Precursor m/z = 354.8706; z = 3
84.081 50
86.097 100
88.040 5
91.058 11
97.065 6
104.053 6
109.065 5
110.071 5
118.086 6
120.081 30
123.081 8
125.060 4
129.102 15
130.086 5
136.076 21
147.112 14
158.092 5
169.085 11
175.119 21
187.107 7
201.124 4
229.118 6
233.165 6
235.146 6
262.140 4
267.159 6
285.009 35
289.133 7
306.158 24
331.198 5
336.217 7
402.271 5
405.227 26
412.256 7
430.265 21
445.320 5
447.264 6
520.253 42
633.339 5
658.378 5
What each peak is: 175.119: y1 +R; 306.158: y2 +M; 405.227: y3 +V; 520.253: y4 +D; 633.339: y5 +L; 331.198: b3 +KTT; 430.265: b4 +V; 658.378: b6 +LD; 158.092: y1-NH3; 289.133: y2-NH3; 412.256: b4-H2O; 402.271: a4; 201.124: internal TV; 229.118: internal LD; 84.081: Imm-K-NH3; 86.097: Imm-L/I; 88.040: Imm-D; 104.053: Imm-M
ID: KTTVLDVMR, confident, 99%
Calculated mass: 1061.5903 Da
Precursor error: -0.3 ppm
Observed mass: 1061.590 Da

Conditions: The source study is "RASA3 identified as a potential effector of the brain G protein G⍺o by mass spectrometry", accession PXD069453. Sample from Mus musculus. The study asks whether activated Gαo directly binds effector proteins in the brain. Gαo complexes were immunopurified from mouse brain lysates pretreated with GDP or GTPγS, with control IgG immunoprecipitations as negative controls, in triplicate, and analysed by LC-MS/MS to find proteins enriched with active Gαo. Proteolytic enzyme: trypsin. MS/MS acquired on Q Exactive Plus.